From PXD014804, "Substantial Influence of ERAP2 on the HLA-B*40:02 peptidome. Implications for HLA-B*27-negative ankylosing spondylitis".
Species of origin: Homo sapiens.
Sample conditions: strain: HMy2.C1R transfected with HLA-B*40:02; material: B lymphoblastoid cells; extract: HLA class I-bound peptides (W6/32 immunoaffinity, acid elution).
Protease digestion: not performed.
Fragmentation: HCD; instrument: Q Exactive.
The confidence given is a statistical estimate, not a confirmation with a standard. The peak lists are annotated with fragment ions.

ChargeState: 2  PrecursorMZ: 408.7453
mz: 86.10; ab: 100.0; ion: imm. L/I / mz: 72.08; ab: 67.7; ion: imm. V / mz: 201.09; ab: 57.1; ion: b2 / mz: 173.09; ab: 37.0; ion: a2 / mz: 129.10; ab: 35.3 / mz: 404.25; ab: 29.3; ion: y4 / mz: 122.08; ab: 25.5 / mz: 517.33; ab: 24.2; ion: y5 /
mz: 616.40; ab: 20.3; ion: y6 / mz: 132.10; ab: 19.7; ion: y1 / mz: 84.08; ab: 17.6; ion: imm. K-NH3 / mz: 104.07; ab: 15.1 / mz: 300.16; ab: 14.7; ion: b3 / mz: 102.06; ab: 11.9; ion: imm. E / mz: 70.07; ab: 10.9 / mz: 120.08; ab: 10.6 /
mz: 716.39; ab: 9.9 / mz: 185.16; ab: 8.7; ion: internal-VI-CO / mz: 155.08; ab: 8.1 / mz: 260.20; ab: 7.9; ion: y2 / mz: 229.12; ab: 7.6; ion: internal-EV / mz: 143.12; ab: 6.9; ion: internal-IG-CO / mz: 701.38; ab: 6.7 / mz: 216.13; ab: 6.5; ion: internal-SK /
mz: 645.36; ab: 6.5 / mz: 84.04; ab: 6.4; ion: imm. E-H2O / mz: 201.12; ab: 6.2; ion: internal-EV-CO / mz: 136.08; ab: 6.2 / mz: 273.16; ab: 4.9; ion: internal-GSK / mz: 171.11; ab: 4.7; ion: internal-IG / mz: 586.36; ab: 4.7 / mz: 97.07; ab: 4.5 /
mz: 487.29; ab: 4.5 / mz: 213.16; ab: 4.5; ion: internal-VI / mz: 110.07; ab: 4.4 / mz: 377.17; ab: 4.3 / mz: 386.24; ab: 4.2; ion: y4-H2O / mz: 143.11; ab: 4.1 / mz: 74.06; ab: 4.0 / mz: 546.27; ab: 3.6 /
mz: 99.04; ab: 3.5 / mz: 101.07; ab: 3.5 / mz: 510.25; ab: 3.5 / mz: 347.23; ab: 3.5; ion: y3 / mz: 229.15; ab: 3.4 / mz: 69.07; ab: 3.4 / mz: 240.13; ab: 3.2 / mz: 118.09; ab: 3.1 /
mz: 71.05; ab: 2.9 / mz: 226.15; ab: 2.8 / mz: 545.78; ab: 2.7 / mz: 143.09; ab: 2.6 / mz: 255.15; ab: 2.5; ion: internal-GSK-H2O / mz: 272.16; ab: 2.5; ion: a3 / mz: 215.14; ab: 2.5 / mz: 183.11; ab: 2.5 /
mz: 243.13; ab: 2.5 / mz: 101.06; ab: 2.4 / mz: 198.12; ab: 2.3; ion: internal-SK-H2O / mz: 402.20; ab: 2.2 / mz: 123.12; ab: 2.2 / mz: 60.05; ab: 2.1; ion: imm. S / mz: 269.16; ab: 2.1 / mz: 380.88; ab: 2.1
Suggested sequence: AEVIGSKL - confident
Mods: none; Molecular formula: C36H65N9O12; Precursor mass error: +1.0 ppm; Backbone bonds with an ion: 6 of 7; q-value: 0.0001; Source protein: Midasin (MDN1, Q9NU22); Protein positions: 594-601; Observed mass: 815.476 Da; Residues the ladder does not order: A1-E2